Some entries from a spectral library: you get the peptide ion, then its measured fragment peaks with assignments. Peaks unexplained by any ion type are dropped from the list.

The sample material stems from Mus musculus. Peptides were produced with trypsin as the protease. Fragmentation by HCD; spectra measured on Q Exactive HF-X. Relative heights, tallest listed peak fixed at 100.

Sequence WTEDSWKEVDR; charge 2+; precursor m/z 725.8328
	175.119:100 "y1"
	159.092:20 "imm W"
	632.793:9 "y10++"
	919.467:9 "y7"
	288.134:8 "b2"
	518.252:7 "y4"
	1163.534:6 "y9"
	315.166:5 "y5-NH3++"
	646.353:5 "y5"
	1034.481:4 "y8"
	832.432:4 "y6"
	582.271:4 "y9++"
	1264.571:4 "y10"
	1145.530:1 "y9-H2O"
Estimated confidence: 0.99

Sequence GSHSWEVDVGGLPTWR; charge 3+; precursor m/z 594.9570
	559.298:100 "y4"
	786.424:67 "y7"
	898.367:31 "b8"
	729.403:22 "y6"
	280.153:21 "y4++"
	684.271:18 "b6"
	175.119:14 "y1"
	1111.478:14 "b11"
	159.091:11 "imm W"
	187.108:11 "internal VD-CO"
	542.273:10 "y4-NH3"
	215.102:10 "internal VD"
	462.243:9 "y3"
	783.340:8 "b7"
	369.148:7 "b4"
	885.493:7 "y8"
	282.119:6 "b3"
	361.198:5 "y2"
	537.219:5 "b5-H2O"
	555.226:5 "b5"
	880.357:5 "b8-H2O"
	1000.521:5 "y9"
	449.687:5 "b8++"
	393.712:5 "y7++"
	666.265:4 "b6-H2O"
	997.429:4 "b9"
	672.387:4 "y5"
	1093.467:3 "b11-H2O"
	445.222:1 "y3-NH3"
Estimated confidence: 0.99